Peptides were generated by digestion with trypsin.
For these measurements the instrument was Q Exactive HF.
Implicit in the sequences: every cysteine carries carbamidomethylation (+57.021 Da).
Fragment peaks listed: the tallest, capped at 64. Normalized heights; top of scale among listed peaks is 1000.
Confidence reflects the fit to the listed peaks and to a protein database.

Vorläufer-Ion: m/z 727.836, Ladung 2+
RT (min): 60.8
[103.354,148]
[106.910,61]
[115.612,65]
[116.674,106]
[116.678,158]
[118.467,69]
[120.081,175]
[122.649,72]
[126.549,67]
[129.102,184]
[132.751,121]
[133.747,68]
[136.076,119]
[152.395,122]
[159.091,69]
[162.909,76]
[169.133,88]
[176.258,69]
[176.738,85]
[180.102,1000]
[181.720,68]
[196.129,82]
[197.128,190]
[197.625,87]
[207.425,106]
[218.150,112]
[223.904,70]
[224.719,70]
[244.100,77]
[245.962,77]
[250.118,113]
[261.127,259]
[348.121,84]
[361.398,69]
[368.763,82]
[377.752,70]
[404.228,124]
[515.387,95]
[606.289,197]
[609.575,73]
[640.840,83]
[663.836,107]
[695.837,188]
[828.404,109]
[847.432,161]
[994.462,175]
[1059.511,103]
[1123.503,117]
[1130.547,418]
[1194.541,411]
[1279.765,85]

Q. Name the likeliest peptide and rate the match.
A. {"LM(+15.99)AEM(+15.99)LQSDWAK": "near certain, 99%"}

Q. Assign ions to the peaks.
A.
  218.150 y2
  404.228 y3
  606.289 y5
  847.432 y7
  994.462 y8
  1123.503 y9
  1194.541 y10
  261.127 b2
  129.102 y1-H2O
  1059.511 y9-CH4SO
  1130.547 y10-CH4SO
  197.128 b2-CH4SO
  695.837 prec-CH4SO 2+
  348.121 int. M(+15.99)AE
  159.091 immonium W